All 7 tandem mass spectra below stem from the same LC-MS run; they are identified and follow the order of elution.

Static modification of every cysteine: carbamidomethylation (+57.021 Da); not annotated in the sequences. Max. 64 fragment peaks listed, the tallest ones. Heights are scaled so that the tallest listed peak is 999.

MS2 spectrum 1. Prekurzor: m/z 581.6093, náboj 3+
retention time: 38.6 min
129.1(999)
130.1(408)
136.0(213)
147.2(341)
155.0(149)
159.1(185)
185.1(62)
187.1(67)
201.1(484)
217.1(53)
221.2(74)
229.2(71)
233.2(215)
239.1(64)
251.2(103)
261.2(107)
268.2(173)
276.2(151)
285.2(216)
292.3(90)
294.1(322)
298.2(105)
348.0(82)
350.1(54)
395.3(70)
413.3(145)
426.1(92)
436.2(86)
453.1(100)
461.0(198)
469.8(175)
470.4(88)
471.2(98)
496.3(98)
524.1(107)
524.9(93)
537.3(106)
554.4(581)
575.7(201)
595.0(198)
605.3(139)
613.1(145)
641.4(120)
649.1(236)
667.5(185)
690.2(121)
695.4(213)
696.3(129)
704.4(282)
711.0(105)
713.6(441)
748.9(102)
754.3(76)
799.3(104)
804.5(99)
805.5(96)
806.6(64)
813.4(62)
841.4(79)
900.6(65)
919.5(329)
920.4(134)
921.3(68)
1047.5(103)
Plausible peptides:
1. KFHTLWSGDHSEVEA - 0.99
Peak labels:
129.1(999) ?
130.1(408) ?
136.0(213) ?
147.2(341) ?
155.0(149) ?
159.1(185) imm. W
185.1(62) ?
187.1(67) ?
201.1(484) y2-H2O
217.1(53) ?
221.2(74) ?
229.2(71) ?
233.2(215) ?
239.1(64) ?
251.2(103) ?
261.2(107) ?
268.2(173) ?
276.2(151) b2
285.2(216) ?
292.3(90) ?
294.1(322) ?
298.2(105) ?
348.0(82) ?
350.1(54) ?
395.3(70) b3-H2O
413.3(145) b3
426.1(92) ?
436.2(86) ?
453.1(100) ?
461.0(198) ?
469.8(175) ?
470.4(88) ?
471.2(98) ?
496.3(98) b4-H2O
524.1(107) ?
524.9(93) ?
537.3(106) ?
554.4(581) ?
575.7(201) p-H2O+++
595.0(198) ?
605.3(139) b10++
613.1(145) ?
641.4(120) ?
649.1(236) b11++
667.5(185) ?
690.2(121) ?
695.4(213) ?
696.3(129) ?
704.4(282) b12-H2O++
711.0(105) ?
713.6(441) b12++
748.9(102) ?
754.3(76) ?
799.3(104) ?
804.5(99) ?
805.5(96) ?
806.6(64) ?
813.4(62) b6
841.4(79) ?
900.6(65) b7
919.5(329) ?
920.4(134) ?
921.3(68) ?
1047.5(103) ?

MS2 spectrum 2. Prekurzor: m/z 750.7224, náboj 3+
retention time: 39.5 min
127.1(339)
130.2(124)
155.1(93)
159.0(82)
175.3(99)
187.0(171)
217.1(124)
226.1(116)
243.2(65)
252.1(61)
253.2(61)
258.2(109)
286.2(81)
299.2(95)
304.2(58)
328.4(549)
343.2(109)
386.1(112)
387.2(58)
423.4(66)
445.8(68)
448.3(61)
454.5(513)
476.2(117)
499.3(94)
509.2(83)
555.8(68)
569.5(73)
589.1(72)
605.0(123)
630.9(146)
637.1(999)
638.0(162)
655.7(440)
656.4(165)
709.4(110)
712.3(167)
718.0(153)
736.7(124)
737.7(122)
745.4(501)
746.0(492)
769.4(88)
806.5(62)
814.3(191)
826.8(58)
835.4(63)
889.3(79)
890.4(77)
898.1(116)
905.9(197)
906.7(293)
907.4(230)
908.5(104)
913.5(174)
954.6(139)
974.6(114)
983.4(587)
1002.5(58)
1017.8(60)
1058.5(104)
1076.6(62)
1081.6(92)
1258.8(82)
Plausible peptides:
1. VWGPPSHPATVVDHDLRPGGR - 0.90
Peak labels:
127.1(339) ?
130.2(124) ?
155.1(93) ?
159.0(82) imm. W
175.3(99) y1
187.0(171) ?
217.1(124) ?
226.1(116) ?
243.2(65) ?
252.1(61) ?
253.2(61) ?
258.2(109) a2
286.2(81) b2
299.2(95) ?
304.2(58) ?
328.4(549) y6++
343.2(109) b3
386.1(112) y4
387.2(58) ?
423.4(66) ?
445.8(68) ?
448.3(61) ?
454.5(513) y8++
476.2(117) ?
499.3(94) ?
509.2(83) a5
555.8(68) ?
569.5(73) ?
589.1(72) ?
605.0(123) ?
630.9(146) ?
637.1(999) y18+++
638.0(162) ?
655.7(440) y19+++ or y6
656.4(165) ?
709.4(110) ?
712.3(167) ?
718.0(153) y20+++
736.7(124) ?
737.7(122) ?
745.4(501) y14++
746.0(492) ?
769.4(88) ?
806.5(62) ?
814.3(191) y15++
826.8(58) ?
835.4(63) ?
889.3(79) y8-H2O
890.4(77) ?
898.1(116) ?
905.9(197) y17++
906.7(293) ?
907.4(230) ?
908.5(104) ?
913.5(174) ?
954.6(139) y18++
974.6(114) ?
983.4(587) y19++
1002.5(58) ?
1017.8(60) ?
1058.5(104) ?
1076.6(62) ?
1081.6(92) ?
1258.8(82) ?

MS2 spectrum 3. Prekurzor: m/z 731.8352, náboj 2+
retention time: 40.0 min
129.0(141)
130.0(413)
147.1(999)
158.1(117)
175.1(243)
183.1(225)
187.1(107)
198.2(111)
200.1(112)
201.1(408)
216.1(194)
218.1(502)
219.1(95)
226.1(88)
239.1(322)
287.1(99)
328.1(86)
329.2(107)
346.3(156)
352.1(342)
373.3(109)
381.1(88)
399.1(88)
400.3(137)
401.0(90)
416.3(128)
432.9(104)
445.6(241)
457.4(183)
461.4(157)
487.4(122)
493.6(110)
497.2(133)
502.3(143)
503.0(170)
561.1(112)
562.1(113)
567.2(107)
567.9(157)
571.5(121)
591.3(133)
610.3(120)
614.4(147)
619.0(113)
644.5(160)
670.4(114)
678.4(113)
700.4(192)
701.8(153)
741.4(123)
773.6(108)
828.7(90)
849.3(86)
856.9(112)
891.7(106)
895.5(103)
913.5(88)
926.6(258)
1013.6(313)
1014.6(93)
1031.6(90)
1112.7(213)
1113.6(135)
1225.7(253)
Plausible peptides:
1. IPDFHM(+15.99)SSVSQAQ - 0.99
Peak labels:
129.0(141) y1-H2O
130.0(413) y1-NH3
147.1(999) y1
158.1(117) ?
175.1(243) ?
183.1(225) a2
187.1(107) ?
198.2(111) ?
200.1(112) y2-H2O
201.1(408) y2-NH3
216.1(194) ?
218.1(502) y2
219.1(95) ?
226.1(88) ?
239.1(322) ?
287.1(99) ?
328.1(86) y3-H2O
329.2(107) y3-NH3
346.3(156) y3
352.1(342) ?
373.3(109) ?
381.1(88) ?
399.1(88) ?
400.3(137) ?
401.0(90) ?
416.3(128) ?
432.9(104) ?
445.6(241) ?
457.4(183) ?
461.4(157) ?
487.4(122) ?
493.6(110) ?
497.2(133) ?
502.3(143) ?
503.0(170) ?
561.1(112) ?
562.1(113) ?
567.2(107) ?
567.9(157) ?
571.5(121) ?
591.3(133) ?
610.3(120) b5
614.4(147) ?
619.0(113) ?
644.5(160) ?
670.4(114) ?
678.4(113) ?
700.4(192) ?
701.8(153) ?
741.4(123) ?
773.6(108) ?
828.7(90) ?
849.3(86) ?
856.9(112) ?
891.7(106) ?
895.5(103) ?
913.5(88) b8-H2O
926.6(258) ?
1013.6(313) ?
1014.6(93) ?
1031.6(90) ?
1112.7(213) ?
1113.6(135) ?
1225.7(253) ?

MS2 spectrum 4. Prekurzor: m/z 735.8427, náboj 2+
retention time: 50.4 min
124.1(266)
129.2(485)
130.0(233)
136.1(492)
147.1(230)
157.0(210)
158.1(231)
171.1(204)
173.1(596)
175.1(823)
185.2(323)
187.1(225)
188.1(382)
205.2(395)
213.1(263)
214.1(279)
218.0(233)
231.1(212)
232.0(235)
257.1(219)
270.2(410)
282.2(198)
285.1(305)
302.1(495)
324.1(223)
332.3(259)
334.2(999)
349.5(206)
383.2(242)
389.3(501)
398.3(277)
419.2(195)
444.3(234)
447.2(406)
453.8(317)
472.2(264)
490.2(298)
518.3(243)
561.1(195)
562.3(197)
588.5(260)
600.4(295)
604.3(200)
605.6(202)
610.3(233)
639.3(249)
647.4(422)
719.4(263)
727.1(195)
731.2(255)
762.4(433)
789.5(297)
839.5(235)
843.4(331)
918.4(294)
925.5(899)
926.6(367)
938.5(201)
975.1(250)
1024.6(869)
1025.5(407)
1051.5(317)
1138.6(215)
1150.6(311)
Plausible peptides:
1. GM(+15.99)EIVYDEETLR - 0.99
Peak labels:
124.1(266) ?
129.2(485) ?
130.0(233) ?
136.1(492) imm. Y
147.1(230) ?
157.0(210) y1-H2O
158.1(231) y1-NH3
171.1(204) ?
173.1(596) ?
175.1(823) y1
185.2(323) ?
187.1(225) b2-H2O
188.1(382) ?
205.2(395) b2
213.1(263) ?
214.1(279) ?
218.0(233) ?
231.1(212) ?
232.0(235) ?
257.1(219) ?
270.2(410) y2-H2O
282.2(198) ?
285.1(305) ?
302.1(495) ?
324.1(223) ?
332.3(259) ?
334.2(999) b3
349.5(206) ?
383.2(242) ?
389.3(501) y3
398.3(277) ?
419.2(195) a4
444.3(234) ?
447.2(406) b4
453.8(317) ?
472.2(264) ?
490.2(298) ?
518.3(243) y4
561.1(195) ?
562.3(197) ?
588.5(260) ?
600.4(295) ?
604.3(200) ?
605.6(202) ?
610.3(233) ?
639.3(249) ?
647.4(422) y5
719.4(263) ?
727.1(195) p-H2O++
731.2(255) ?
762.4(433) y6
789.5(297) ?
839.5(235) ?
843.4(331) ?
918.4(294) ?
925.5(899) y7
926.6(367) y7 13C
938.5(201) ?
975.1(250) ?
1024.6(869) y8
1025.5(407) y8 13C
1051.5(317) ?
1138.6(215) ?
1150.6(311) ?

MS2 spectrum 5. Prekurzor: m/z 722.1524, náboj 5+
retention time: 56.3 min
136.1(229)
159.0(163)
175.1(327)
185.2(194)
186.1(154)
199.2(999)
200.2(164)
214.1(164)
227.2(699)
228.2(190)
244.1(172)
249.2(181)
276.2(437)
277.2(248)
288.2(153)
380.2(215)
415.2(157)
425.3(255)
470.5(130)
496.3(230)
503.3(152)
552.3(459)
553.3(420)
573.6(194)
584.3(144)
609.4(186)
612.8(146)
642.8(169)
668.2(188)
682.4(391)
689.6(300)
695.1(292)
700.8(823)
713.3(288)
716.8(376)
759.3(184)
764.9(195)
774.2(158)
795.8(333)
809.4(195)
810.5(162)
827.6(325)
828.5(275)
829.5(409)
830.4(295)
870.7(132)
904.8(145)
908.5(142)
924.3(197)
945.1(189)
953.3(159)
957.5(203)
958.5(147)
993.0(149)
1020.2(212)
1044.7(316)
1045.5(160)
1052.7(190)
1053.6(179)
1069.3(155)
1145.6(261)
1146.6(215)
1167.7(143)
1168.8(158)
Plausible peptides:
1. ILVNELAM(+15.99)RPHNSGHWTM(+15.99)DGAVTSQFEQHLR - 0.90
Peak labels:
136.1(229) ?
159.0(163) imm. W
175.1(327) y1
185.2(194) ?
186.1(154) ?
199.2(999) a2
200.2(164) ?
214.1(164) ?
227.2(699) b2
228.2(190) ?
244.1(172) ?
249.2(181) ?
276.2(437) ?
277.2(248) ?
288.2(153) y2
380.2(215) ?
415.2(157) y6++
425.3(255) y3
470.5(130) ?
496.3(230) ?
503.3(152) ?
552.3(459) b5-NH3
553.3(420) y4
573.6(194) ?
584.3(144) ?
609.4(186) ?
612.8(146) ?
642.8(169) ?
668.2(188) ?
682.4(391) y5 or b6
689.6(300) ?
695.1(292) ?
700.8(823) ?
713.3(288) ?
716.8(376) ?
759.3(184) ?
764.9(195) ?
774.2(158) ?
795.8(333) ?
809.4(195) ?
810.5(162) ?
827.6(325) ?
828.5(275) ?
829.5(409) y6
830.4(295) ?
870.7(132) ?
904.8(145) ?
908.5(142) ?
924.3(197) ?
945.1(189) ?
953.3(159) ?
957.5(203) y7
958.5(147) y7 13C
993.0(149) ?
1020.2(212) ?
1044.7(316) y8
1045.5(160) y8 13C
1052.7(190) ?
1053.6(179) ?
1069.3(155) ?
1145.6(261) y9
1146.6(215) ?
1167.7(143) ?
1168.8(158) ?

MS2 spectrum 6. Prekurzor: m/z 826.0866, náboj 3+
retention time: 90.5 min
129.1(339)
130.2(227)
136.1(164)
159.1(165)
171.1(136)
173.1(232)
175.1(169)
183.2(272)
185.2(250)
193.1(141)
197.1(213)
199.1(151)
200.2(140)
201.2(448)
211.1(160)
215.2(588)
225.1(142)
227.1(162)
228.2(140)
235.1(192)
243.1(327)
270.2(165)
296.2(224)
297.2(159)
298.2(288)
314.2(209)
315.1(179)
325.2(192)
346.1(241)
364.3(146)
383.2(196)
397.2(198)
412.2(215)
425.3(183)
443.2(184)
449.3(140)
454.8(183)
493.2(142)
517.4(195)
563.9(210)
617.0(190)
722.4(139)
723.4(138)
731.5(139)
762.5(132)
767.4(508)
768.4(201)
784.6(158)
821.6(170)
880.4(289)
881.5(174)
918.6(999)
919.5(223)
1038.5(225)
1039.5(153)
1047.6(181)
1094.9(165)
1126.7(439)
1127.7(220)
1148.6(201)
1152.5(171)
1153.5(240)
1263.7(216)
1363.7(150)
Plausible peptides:
1. ELAESSPSIVTPLNSAIGYEEAAK - 0.90
Peak labels:
129.1(339) y1-H2O
130.2(227) ?
136.1(164) imm. Y
159.1(165) ?
171.1(136) ?
173.1(232) ?
175.1(169) ?
183.2(272) ?
185.2(250) ?
193.1(141) ?
197.1(213) ?
199.1(151) ?
200.2(140) ?
201.2(448) y2-NH3
211.1(160) ?
215.2(588) a2
225.1(142) b2-H2O
227.1(162) ?
228.2(140) ?
235.1(192) ?
243.1(327) b2
270.2(165) ?
296.2(224) b3-H2O
297.2(159) ?
298.2(288) ?
314.2(209) b3
315.1(179) ?
325.2(192) ?
346.1(241) ?
364.3(146) ?
383.2(196) ?
397.2(198) ?
412.2(215) ?
425.3(183) b4-H2O
443.2(184) b4
449.3(140) ?
454.8(183) ?
493.2(142) ?
517.4(195) ?
563.9(210) ?
617.0(190) ?
722.4(139) ?
723.4(138) ?
731.5(139) ?
762.5(132) ?
767.4(508) y7
768.4(201) y7 13C
784.6(158) ?
821.6(170) ?
880.4(289) y8
881.5(174) y8 13C
918.6(999) ?
919.5(223) ?
1038.5(225) y10
1039.5(153) y10 13C
1047.6(181) ?
1094.9(165) ?
1126.7(439) ?
1127.7(220) ?
1148.6(201) ?
1152.5(171) y11
1153.5(240) ?
1263.7(216) ?
1363.7(150) ?

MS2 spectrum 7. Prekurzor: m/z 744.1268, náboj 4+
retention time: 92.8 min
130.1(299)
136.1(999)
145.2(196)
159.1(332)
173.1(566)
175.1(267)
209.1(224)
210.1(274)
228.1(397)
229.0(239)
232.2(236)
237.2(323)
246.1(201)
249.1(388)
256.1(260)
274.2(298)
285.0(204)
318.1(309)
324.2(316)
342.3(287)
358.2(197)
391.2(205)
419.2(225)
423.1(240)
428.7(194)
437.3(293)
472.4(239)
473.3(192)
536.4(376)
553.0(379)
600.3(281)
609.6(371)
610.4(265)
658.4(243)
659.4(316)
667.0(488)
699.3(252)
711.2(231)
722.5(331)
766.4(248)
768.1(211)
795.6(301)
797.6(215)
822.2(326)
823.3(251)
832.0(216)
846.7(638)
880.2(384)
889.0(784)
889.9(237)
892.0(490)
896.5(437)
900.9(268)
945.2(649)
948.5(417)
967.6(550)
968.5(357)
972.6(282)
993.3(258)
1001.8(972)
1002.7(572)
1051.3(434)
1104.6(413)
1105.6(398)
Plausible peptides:
1. DGTYLADHVIIDEAQDLHATHWALLR - 0.99
Peak labels:
130.1(299) ?
136.1(999) imm. Y
145.2(196) ?
159.1(332) imm. W
173.1(566) b2
175.1(267) y1
209.1(224) ?
210.1(274) ?
228.1(397) ?
229.0(239) ?
232.2(236) ?
237.2(323) ?
246.1(201) a3
249.1(388) ?
256.1(260) b3-H2O
274.2(298) b3
285.0(204) ?
318.1(309) ?
324.2(316) ?
342.3(287) ?
358.2(197) ?
391.2(205) ?
419.2(225) b4-H2O
423.1(240) ?
428.7(194) ?
437.3(293) b4 or b8++
472.4(239) y4
473.3(192) ?
536.4(376) ?
553.0(379) y9++
600.3(281) ?
609.6(371) y10++
610.4(265) ?
658.4(243) y5
659.4(316) ?
667.0(488) y11++
699.3(252) ?
711.2(231) ?
722.5(331) ?
766.4(248) y13++
768.1(211) ?
795.6(301) y6
797.6(215) ?
822.2(326) ?
823.3(251) ?
832.0(216) ?
846.7(638) y22+++
880.2(384) ?
889.0(784) ?
889.9(237) ?
892.0(490) ?
896.5(437) y7
900.9(268) y23+++
945.2(649) y16++
948.5(417) ?
967.6(550) y8
968.5(357) y8 13C
972.6(282) b9
993.3(258) ?
1001.8(972) y17++
1002.7(572) ?
1051.3(434) y18++
1104.6(413) y9
1105.6(398) ?

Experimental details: The sample was prepared from Mycolicibacterium smegmatis. The sample: material: whole cells; medium: Middlebrook 7H9; time: mid-exponential phase (OD600 0.8); genotype: nagA deletion mutant. Cleavage enzyme: trypsin. MS used: Orbitrap Fusion. Low-resolution MS/MS; allow 0.5 m/z on fragment masses.